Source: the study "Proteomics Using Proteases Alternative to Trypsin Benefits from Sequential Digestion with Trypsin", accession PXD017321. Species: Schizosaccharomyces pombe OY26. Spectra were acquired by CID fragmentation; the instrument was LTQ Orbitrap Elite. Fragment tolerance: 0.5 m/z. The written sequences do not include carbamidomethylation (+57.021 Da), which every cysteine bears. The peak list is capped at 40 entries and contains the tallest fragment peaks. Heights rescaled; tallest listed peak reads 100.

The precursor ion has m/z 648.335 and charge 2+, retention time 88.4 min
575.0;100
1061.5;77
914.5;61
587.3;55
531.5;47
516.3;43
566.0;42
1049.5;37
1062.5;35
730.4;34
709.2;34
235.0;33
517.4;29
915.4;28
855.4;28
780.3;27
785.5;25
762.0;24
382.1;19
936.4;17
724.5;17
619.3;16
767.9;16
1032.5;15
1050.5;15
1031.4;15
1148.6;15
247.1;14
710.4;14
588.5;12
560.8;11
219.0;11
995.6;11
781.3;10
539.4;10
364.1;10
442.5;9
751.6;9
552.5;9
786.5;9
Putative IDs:
#1 FVLRAPTEFSE 0.99
Chemical formula: C60H90N14O18
Calculated mass: 1294.6558 Da
Intensity explained: 77%
Bonds covered: 7 of 10
Source protein: MICOS complex subunit mic19 (mic19, P87150)
Residues: 10-20
Stretches of unproven order: F1-V2, P6-T7, S10-E11
Marked peaks: y2 235.0, y3 382.1, y6 709.2, y7 780.3, y8 936.4, y9 1049.5, b2 247.1, b4 516.3, b5 587.3, b7 785.5, b8 914.5, b9 1061.5, b9^2 531.5, y3-H2O 364.1, y9-H2O 1031.4, y9-NH3 1032.5, a2 219.0, y10-H2O^2 or b10-H2O^2 566.0, y10^2 or b10^2 575.0, b10 or y10 1148.6, y6 M+1 710.4, y7 M+1 781.3, b7 M+1 786.5, b8 M+1 915.4, y9 M+1 1050.5, b9 M+1 1062.5